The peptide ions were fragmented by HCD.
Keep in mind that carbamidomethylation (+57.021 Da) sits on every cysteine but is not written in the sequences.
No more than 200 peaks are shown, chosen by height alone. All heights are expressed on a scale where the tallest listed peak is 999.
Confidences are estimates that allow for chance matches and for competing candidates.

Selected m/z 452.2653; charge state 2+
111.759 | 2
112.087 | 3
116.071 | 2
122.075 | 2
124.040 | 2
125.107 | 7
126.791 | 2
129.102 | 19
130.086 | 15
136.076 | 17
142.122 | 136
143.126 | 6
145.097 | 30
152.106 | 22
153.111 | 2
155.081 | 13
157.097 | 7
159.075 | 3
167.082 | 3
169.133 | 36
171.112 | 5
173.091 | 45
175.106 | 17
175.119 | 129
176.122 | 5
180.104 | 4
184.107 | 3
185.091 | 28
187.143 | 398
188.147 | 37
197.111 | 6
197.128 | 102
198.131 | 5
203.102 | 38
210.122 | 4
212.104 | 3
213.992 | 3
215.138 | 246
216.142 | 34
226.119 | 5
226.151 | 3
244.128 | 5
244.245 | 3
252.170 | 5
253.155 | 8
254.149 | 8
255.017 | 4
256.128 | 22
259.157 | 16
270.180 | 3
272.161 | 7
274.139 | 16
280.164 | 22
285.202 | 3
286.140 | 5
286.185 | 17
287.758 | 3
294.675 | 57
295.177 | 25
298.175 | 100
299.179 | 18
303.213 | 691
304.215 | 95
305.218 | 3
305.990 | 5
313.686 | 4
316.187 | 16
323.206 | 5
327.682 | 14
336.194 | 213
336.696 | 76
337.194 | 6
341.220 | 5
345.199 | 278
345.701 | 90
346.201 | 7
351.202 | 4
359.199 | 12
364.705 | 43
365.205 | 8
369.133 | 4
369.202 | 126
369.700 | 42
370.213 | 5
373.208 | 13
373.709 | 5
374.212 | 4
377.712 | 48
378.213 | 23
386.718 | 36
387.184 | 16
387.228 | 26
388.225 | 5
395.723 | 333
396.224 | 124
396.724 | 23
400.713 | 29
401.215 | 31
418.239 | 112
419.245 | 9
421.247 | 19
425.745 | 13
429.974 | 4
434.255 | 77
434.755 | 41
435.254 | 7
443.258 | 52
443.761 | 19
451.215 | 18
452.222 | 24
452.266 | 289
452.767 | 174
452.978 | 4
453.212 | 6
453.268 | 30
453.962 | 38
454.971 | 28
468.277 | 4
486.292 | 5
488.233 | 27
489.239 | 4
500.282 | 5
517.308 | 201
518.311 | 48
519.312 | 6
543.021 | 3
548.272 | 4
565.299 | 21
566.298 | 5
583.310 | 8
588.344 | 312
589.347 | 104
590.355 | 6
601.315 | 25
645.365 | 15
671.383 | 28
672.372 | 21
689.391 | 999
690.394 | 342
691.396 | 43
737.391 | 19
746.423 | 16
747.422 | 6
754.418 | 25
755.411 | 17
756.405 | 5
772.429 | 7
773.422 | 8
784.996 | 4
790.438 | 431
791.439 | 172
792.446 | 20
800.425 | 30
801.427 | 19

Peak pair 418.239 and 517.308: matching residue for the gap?
Observed 99.069, residue mass 99.068, matched to valine (V).

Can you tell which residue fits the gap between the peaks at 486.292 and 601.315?
Between the peaks lies a gap of 115.023, matching aspartate (D), for which the residue mass is 115.027.

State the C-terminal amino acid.
Arginine (R).

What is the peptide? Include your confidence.
ITTAVDKR (confident)

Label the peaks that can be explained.
175.119 is y(1); 303.213 is y(2); 418.239 is y(3); 517.308 is y(4); 259.157 is y(4)++; 588.344 is y(5); 294.675 is y(5)++; 689.391 is y(6); 345.199 is y(6)++; 790.438 is y(7); 395.723 is y(7)++; 215.138 is b(2); 316.187 is b(3); 486.292 is b(5); 601.315 is b(6); 285.202 is y(2)-H2O; 286.185 is y(2)-NH3; 401.215 is y(3)-NH3; 500.282 is y(4)-NH3; 671.383 is y(6)-H2O; 336.194 is y(6)-H2O++; 772.429 is y(7)-H2O; 386.718 is y(7)-H2O++; 197.128 is b(2)-H2O; 298.175 is b(3)-H2O; 468.277 is b(5)-H2O; 583.310 is b(6)-H2O; 187.143 is a(2); 443.258 is precursor-H2O++; 452.266 is precursor++; 145.097 is int(TA-CO); 155.081 is int(TA-H2O); 171.112 is int(AV); 173.091 is int(TA); 175.106 is int(TT-CO); 185.091 is int(TT-H2O); 203.102 is int(TT); 244.128 is int(DK); 254.149 is int(TAV-H2O); 256.128 is int(TTA-H2O); 272.161 is int(TAV); 274.139 is int(TTA); 286.140 is int(AVD); 373.208 is int(TTAV); 387.184 is int(TAVD); 112.087 is imm. R-NH3; 176.122 is y(1) isotope; 188.147 is a(2) isotope; 198.131 is b(2)-H2O isotope; 216.142 is b(2) isotope; 295.177 is y(5)++ isotope; 299.179 is b(3)-H2O isotope; 304.215 is y(2) isotope; 305.218 is y(2) 2nd isotope; 336.696 is y(6)-H2O++ isotope; 337.194 is y(6)-H2O++ 2nd isotope; 345.701 is y(6)++ isotope; 346.201 is y(6)++ 2nd isotope; 374.212 is int(TTAV) isotope; 396.224 is y(7)++ isotope; 396.724 is y(7)++ 2nd isotope; 419.245 is y(3) isotope; 443.761 is precursor-H2O++ isotope; 452.767 is precursor++ isotope; 453.268 is precursor++ 2nd isotope; 518.311 is y(4) isotope; 519.312 is y(4) 2nd isotope; 589.347 is y(5) isotope; 590.355 is y(5) 2nd isotope; 690.394 is y(6) isotope; 691.396 is y(6) 2nd isotope; 791.439 is y(7) isotope; 792.446 is y(7) 2nd isotope